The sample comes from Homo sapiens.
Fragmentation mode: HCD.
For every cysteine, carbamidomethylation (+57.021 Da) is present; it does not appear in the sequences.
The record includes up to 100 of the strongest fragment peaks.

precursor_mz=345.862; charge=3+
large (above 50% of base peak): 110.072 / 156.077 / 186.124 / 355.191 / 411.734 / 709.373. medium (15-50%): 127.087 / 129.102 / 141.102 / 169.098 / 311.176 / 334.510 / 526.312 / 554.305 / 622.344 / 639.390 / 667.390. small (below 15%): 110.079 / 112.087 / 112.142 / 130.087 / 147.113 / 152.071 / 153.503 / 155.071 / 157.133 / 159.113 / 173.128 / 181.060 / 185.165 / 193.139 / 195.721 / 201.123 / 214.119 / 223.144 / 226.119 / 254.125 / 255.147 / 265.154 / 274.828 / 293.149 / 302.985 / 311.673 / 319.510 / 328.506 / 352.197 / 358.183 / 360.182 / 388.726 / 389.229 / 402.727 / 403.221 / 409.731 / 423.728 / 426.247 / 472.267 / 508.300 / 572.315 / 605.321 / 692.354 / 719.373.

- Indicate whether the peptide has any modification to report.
  The answer is no.

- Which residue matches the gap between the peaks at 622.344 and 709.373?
  Gap: 87.029 | Match: serine (S) | Residue mass: 87.032

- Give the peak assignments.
  110.07: imm. H
112.09: imm. R-NH3
156.08: y1
173.13: int(LS-CO)
186.12: a2
201.12: int(LS)
214.12: b2
255.15: y2
311.67: y5²⁺
352.20: y3
355.19: y6²⁺
358.18: int(SNR)
402.73: y7-H2O²⁺
403.22: y7-NH3²⁺
411.73: y7²⁺
508.30: y4
605.32: y5-NH3
622.34: y5
692.35: y6-NH3
709.37: y6

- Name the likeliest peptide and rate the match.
  NVLSNRPVH - 99%